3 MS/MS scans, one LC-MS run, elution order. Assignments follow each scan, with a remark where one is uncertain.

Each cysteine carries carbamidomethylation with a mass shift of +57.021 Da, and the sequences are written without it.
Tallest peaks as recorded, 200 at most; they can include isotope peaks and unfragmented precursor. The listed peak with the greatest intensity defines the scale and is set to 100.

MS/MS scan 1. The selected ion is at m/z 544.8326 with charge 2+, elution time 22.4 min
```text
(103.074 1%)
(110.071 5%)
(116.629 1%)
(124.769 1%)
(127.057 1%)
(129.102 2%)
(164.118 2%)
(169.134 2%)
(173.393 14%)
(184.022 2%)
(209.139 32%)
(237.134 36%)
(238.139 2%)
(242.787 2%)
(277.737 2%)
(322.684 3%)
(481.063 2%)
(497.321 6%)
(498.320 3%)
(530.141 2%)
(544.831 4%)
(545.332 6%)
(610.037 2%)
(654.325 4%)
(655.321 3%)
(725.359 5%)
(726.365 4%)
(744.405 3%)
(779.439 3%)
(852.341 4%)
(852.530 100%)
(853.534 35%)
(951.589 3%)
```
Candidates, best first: none found

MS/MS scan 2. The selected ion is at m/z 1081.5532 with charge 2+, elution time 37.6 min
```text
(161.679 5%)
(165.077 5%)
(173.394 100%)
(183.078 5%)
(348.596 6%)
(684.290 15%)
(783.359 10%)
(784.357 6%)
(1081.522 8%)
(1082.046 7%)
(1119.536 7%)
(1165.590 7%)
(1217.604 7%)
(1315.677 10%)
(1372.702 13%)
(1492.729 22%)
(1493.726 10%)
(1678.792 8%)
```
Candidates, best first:
1. VLTAVDAPTEFGIVATDETGR [0.60]
2. another sequence or form [0.40]
Interpreted peaks:
m/z 1165.590: y11
m/z 1492.729: y14
m/z 1493.726: y14 iso1
m/z 1678.792: y16

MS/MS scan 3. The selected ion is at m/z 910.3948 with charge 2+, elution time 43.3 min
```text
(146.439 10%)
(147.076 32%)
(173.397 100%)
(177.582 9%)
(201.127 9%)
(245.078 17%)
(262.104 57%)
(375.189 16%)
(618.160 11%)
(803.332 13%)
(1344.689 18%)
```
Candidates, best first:
1. WFTADEAQEYGFIDQ [0.60]
2. another sequence or form [0.40]
Interpreted peaks:
m/z 147.076: y1
m/z 245.078: y2-NH3
m/z 262.104: y2
m/z 375.189: y3
m/z 803.332: b7-H2O

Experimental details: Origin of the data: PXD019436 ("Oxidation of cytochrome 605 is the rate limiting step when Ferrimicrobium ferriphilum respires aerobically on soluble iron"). This one is from Ferrimicrobium acidiphilum DSM 19497. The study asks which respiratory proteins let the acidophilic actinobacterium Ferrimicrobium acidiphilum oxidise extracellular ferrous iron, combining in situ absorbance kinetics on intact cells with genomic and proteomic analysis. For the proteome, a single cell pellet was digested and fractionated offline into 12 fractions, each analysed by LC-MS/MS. Peptides were generated by digestion with trypsin. For these measurements the instrument was Orbitrap Fusion and fragmentation was done by HCD.